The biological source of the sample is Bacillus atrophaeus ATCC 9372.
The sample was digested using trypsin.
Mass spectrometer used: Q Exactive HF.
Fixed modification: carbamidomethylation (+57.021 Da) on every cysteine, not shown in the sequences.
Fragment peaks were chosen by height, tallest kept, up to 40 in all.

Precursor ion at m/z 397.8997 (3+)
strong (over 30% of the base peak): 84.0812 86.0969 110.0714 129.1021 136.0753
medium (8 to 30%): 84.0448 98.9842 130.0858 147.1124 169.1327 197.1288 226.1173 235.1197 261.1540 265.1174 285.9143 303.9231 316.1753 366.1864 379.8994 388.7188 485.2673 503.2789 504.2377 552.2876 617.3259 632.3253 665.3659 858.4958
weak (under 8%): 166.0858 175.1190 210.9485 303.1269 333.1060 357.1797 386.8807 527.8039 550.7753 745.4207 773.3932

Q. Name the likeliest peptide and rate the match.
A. HPVIKIDQNK (prob. 99%)

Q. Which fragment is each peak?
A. 110.0714 imm. H, 129.1021 y1-H2O, 84.0812 imm. K-NH3, 86.0969 imm. L/I, 147.1124 y1, 261.1540 y2, 130.0858 y1-NH3, 316.1753 b3-H2O, 504.2377 y4, 858.4958 y7, 617.3259 y5, 235.1197 b2, 485.2673 internal-KIDQ, 84.0448 imm. Q-NH3, 745.4207 y6

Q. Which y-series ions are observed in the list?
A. y1, y2, y4, y5, y6 and y7.

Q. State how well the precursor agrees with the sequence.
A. The calculated value is m/z 397.8997, and the resulting error is +0.1 ppm.

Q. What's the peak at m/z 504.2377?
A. At m/z 504.2377 the ion is y4, which denotes the last 4 residues (DQNK), charge 1+.